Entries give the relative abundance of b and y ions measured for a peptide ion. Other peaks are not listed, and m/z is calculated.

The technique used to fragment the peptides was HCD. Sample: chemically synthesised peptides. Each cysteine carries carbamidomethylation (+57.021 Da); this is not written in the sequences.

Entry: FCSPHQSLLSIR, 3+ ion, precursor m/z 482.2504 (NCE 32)
175.119	12	y1
288.203	3	y2
308.106	15	b2
315.129	1	b5 2+
375.235	21	y3
379.158	4	b6 2+
395.138	2	b3
422.674	2	b7 2+
477.280	100	y8 2+
488.319	25	y4
525.806	44	y9 2+
569.322	16	y10 2+
601.403	14	y5
629.250	5	b5
649.338	50	y11 2+
688.435	52	y6
816.494	48	y7
844.341	1	b7
953.553	12	y8
1050.605	10	y9

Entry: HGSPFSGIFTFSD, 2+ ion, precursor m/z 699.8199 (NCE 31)
134.045	7	y1
195.088	7	b2
221.077	71	y2
282.120	14	b3
335.651	4	b7 2+
368.145	23	y3
392.193	19	b8 2+
465.727	11	b9 2+
469.193	5	y4
516.251	16	b10 2+
526.241	13	b5
613.273	8	b6
616.261	12	y5
670.294	44	b7
783.378	100	b8
930.447	49	b9
1031.495	33	b10
1178.563	19	b11

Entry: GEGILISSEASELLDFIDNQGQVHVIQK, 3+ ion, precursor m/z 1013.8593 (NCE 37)
147.113	11	y1
187.071	57	b2
244.093	100	b3
275.171	19	y2
357.177	60	b4
388.255	40	y3
426.259	6	y7 2+
470.261	21	b5
487.324	22	y4
575.820	1	y10 2+
583.345	5	b6
624.383	56	y5
633.333	3	y11 2+
689.875	1	y12 2+
723.451	18	y6
820.923	1	y14 2+
851.510	3	y7
877.465	3	y15 2+
908.531	24	y8
934.007	1	y16 2+
1036.590	3	y9
1150.633	18	y10
1173.563	2	b12
1265.660	26	y11
1378.744	13	y12
1525.812	10	y13
1640.839	15	y14
1753.923	6	y15
1867.007	3	y16

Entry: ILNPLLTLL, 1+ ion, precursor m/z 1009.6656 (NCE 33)
227.175	41	b2
245.186	14	y2
341.218	93	b3
438.271	100	b4
551.355	43	b5
664.439	16	b6
669.455	20	y6
765.487	30	b7

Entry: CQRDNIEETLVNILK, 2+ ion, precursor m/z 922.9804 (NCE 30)
147.113	45	y1
260.197	74	y2
373.281	12	y3
487.324	61	y4
523.222	12	b8 2+
560.225	14	b4
573.746	86	b9 2+
586.392	17	y5
630.288	100	b10 2+
679.822	68	b11 2+
736.844	74	b12 2+
787.352	39	b6
793.386	86	b13 2+
916.394	35	b7
929.567	12	y8
1045.437	47	b8
1058.609	12	y9
1146.484	48	b9
1259.568	56	b10
1358.637	70	b11
1472.680	61	b12
1585.764	17	b13
1698.848	12	b14

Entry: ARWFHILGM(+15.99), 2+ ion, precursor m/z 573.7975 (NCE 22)
166.053	40	y1
223.075	80	y2
228.146	8	b2
336.159	76	y3
349.680	15	b5 2+
406.222	58	b6 2+
449.243	27	y4
462.764	75	b7 2+
491.275	58	b8 2+
561.293	26	b4
586.302	20	y5
698.352	52	b5
811.436	100	b6
919.449	9	y7
924.520	77	b7
981.542	25	b8

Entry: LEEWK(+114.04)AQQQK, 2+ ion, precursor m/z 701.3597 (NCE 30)
147.113	15	y1
243.134	62	b2
275.171	13	y2
372.177	35	b3
403.230	15	y3
422.735	7	y6 2+
500.248	3	b7 2+
515.775	30	y7 2+
531.289	24	y4
558.256	16	b4
580.296	16	y8 2+
602.326	100	y5
628.307	5	b9 2+
644.818	19	y9 2+
800.394	16	b5
844.464	65	y6
871.431	8	b6
999.489	5	b7
1030.543	44	y7
1127.548	5	b8
1159.585	40	y8
1255.607	2	b9
1288.628	6	y9

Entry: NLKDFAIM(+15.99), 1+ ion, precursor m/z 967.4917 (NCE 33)
166.053	21	y1
228.134	32	b2
279.137	26	y2
350.174	8	y3
356.229	11	b3
471.256	100	b4
497.243	7	y4
618.325	61	b5
689.362	83	b6
740.365	21	y6
802.446	53	b7